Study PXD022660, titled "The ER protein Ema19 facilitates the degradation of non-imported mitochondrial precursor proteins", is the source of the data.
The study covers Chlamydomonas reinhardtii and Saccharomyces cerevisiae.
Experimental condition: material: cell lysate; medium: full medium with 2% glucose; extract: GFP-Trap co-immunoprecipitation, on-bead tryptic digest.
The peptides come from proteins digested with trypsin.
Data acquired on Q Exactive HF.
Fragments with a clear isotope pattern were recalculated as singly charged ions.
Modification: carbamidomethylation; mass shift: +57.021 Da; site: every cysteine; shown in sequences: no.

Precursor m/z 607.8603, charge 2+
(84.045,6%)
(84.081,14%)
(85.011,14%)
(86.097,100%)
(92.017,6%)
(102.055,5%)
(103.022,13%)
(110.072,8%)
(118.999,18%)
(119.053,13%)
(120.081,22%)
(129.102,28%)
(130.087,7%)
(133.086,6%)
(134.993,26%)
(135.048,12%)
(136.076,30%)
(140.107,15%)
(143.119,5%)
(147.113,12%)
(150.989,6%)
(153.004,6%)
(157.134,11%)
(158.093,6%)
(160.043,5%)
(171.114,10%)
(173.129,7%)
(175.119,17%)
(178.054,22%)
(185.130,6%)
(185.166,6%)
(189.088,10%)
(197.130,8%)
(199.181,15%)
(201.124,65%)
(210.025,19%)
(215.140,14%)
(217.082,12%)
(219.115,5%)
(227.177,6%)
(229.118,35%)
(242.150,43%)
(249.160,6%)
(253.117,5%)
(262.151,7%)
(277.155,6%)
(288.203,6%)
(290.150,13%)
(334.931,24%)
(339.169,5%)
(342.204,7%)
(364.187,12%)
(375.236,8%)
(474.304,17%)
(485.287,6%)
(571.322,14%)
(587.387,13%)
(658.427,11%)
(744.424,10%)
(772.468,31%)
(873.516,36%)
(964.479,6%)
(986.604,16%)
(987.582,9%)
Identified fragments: [(86.097, "imm L/I"), (158.093, "y1-NH3"), (175.119, "y1"), (201.124, "a2"), (229.118, "b2"), (262.151, "y2"), (342.204, "b3"), (375.236, "y3"), (474.304, "y4"), (485.287, "y9-NH3++"), (587.387, "y5"), (658.427, "y6"), (772.468, "y7"), (873.516, "y8"), (986.604, "y9")]
Hits:
1) DILTNAIVISR 0.99
Modifications: none
Theoretical neutral mass: 1213.7030 Da
Share of listed intensity explained: 39%
Protein match: Transcription initiation factor TFIID subunit 4 (TAF4, P50105)
Protein positions: 229-239
Observed mass: 1213.706 Da
Order not fixed by the main ion series: D1-I2